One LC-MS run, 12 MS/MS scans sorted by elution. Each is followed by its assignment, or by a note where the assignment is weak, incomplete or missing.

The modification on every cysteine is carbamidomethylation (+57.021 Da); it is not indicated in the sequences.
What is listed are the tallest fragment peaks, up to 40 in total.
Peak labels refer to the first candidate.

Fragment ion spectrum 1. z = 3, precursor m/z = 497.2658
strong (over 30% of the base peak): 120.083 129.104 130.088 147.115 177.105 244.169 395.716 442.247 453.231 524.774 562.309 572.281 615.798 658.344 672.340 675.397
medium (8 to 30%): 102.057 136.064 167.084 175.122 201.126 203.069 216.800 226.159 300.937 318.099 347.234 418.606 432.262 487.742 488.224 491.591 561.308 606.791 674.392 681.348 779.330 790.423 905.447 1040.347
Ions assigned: 102.057 immonium E, 129.104 y1-18, 130.088 y1-17, 147.115 y1, 347.234 y3, 442.247 b4, 491.591 precursor-17^3, 524.774 y9^2, 572.281 b10^2, 606.791 b11-18^2, 615.798 b11^2, 672.340 b12^2
Assignment: RAVDAERETDSLK [85%]
Modified residues: none | Bond coverage: 4 of 12 | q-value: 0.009

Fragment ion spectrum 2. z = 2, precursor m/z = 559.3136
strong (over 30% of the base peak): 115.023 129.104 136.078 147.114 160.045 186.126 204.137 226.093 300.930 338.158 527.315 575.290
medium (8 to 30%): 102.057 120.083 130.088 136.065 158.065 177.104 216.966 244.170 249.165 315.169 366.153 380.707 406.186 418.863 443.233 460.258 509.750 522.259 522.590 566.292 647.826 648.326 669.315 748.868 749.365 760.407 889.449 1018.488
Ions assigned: -
Assignment: unidentified

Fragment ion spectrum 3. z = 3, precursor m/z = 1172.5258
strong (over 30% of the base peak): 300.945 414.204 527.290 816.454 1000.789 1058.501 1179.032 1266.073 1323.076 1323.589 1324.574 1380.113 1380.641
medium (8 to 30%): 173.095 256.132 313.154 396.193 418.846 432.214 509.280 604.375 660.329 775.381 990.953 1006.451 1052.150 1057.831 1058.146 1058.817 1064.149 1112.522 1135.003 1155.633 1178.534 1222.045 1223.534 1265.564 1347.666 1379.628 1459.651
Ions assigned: -
Assignment: none found

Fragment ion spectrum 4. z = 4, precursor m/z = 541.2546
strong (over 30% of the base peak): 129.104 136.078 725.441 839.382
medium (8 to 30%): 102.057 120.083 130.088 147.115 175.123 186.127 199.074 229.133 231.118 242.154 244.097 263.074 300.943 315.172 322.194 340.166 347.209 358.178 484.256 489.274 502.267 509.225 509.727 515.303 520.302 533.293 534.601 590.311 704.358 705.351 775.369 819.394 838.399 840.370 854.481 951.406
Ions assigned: -
Assignment: no peptide assigned

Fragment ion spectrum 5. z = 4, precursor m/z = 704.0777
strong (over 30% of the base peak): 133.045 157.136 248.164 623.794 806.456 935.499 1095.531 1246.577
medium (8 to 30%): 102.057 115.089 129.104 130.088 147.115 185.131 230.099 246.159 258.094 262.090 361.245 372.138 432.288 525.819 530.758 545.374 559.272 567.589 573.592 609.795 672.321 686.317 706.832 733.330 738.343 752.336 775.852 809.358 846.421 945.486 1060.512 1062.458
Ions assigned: -
Assignment: unidentified

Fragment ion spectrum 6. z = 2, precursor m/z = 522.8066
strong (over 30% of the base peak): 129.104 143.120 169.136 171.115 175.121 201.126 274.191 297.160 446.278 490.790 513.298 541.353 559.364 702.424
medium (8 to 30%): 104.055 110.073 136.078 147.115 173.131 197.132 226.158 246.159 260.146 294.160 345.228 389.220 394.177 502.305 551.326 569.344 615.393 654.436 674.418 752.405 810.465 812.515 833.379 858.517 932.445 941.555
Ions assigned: 175.121 y1, 274.191 y2, 389.220 y3, 502.305 y4, 513.298 precursor-18^2, 615.393 y5, 702.424 y6, 752.405 b8-18, 858.517 y8
Assignment: QGGVSILDVR as its M+1 isotope [90%]
Modified residues: none | Bond coverage: 7 of 9

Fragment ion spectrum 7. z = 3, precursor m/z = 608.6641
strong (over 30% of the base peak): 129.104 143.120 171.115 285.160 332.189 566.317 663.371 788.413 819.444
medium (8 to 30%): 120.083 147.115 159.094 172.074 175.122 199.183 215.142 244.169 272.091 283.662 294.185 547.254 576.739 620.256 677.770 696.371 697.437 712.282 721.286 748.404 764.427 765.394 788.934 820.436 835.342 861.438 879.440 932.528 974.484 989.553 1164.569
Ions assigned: -
Assignment: unknown

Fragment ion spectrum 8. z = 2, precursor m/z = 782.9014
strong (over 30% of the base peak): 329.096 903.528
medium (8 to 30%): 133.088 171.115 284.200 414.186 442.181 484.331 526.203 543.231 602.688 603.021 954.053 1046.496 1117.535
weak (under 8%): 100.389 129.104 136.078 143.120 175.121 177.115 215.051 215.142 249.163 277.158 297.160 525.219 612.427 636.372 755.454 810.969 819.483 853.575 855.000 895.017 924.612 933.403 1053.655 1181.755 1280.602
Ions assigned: -
Assignment: no confident match

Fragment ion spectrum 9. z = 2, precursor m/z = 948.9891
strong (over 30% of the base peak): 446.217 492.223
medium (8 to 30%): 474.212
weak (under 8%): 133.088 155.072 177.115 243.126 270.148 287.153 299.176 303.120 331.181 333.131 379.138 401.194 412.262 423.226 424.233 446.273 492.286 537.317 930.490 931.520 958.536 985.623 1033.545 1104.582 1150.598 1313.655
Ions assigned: 1313.655 y11
Assignment: ALGAGDVYAYDLDEVAVR [60%]

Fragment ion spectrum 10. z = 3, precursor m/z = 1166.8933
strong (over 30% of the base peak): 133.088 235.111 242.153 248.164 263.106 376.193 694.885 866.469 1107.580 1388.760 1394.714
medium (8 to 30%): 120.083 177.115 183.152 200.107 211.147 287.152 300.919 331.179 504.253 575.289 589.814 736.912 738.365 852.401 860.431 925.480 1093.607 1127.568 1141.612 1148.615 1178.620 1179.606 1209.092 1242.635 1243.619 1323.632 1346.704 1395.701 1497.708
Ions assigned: -
Assignment: no confident match

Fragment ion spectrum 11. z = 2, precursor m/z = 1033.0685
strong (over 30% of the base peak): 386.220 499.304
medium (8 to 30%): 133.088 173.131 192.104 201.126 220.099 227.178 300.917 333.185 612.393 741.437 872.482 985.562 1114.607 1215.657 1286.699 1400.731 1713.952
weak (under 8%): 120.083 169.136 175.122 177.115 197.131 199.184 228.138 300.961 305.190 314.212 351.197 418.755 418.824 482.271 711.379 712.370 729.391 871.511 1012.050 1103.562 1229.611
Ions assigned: -
Assignment: unassigned

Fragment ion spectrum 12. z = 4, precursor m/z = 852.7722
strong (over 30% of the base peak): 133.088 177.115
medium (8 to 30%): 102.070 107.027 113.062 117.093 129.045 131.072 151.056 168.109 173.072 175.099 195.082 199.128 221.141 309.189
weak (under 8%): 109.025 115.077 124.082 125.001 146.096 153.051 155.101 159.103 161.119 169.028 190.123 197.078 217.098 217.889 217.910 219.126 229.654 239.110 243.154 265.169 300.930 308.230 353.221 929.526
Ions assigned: -
Assignment: unidentified

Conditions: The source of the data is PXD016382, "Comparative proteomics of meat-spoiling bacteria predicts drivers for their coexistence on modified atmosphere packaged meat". Sample details: material: bacterial cells; medium: meat simulation medium; time: exponential growth phase. The digestion used trypsin. Measured on Q Exactive HF-X (HCD).